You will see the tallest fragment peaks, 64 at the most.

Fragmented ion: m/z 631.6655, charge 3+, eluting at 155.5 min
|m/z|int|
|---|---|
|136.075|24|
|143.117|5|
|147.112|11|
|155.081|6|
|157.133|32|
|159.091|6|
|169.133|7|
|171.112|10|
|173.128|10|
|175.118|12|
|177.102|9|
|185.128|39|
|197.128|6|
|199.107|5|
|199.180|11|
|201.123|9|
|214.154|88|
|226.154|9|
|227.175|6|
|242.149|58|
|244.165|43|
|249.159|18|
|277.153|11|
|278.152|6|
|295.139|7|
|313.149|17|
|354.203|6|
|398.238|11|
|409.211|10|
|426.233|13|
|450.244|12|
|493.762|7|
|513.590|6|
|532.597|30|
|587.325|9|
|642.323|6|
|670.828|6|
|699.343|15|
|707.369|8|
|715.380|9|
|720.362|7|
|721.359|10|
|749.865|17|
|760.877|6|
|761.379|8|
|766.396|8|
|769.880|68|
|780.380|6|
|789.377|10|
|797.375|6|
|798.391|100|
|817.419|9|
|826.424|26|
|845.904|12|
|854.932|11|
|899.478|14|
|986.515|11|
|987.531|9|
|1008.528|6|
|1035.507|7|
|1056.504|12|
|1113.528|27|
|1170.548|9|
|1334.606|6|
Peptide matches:
#1 ALIPTNIGPH[Carbamidomethyl]DFQSTPK	toss-up, 55%
#2 ALIPTNIGPHD[Carbamidomethyl]FQSTPK	long shot, 10%
Too few site-determining ions to place the modification firmly.
Neutral mass: 1891.975 Da
Peak identities, assuming the first:
798.391 y14^2+
244.165 y2
185.128 b2
157.133 a2
532.597 y14^3+
1113.528 y9
313.149 int(PTN)
749.865 y13^2+
699.343 y12^2+
426.233 int(IPTN)
854.932 y15^2+
147.112 y1
1170.548 y10
226.154 y2-H2O
707.369 y6
295.139 int(PTN-H2O)
642.323 y11^2+

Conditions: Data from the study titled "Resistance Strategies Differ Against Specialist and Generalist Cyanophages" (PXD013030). Sample conditions: organism: Synechococcus; treatment: cyanophage infection. The sample was digested using trypsin. Measured on Q Exactive (HCD).